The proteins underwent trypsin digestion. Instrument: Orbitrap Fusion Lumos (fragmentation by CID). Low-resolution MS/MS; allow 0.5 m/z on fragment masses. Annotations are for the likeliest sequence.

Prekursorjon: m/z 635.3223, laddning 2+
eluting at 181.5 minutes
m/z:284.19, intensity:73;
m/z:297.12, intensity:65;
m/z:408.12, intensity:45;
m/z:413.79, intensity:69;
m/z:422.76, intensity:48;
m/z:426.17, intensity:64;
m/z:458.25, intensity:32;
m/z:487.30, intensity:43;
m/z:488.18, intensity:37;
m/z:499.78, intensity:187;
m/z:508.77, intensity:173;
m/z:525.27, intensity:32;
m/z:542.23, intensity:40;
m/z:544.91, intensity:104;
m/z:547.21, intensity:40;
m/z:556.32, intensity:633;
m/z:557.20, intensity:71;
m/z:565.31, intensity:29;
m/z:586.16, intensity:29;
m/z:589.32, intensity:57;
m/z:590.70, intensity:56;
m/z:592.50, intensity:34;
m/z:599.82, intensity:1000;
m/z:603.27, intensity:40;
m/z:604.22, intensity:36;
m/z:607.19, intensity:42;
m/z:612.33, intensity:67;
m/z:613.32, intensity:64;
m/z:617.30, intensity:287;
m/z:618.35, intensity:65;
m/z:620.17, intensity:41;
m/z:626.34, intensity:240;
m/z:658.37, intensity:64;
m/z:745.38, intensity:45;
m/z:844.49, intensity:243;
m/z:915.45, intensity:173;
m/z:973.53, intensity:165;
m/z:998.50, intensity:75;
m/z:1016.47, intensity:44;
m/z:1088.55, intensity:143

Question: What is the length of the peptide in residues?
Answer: 9 residues.

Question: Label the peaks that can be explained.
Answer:
297.12 y(2)
426.17 y(3)
525.27 y(4)
612.33 y(5)
458.25 b(2)
658.37 b(4)
745.38 b(5)
844.49 b(6)
973.53 b(7)
1088.55 b(8)
408.12 y(3)-H2O
626.34 p-H2O++

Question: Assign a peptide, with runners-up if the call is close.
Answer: (+229.16)-LDVTSVEDY (prob. 99%)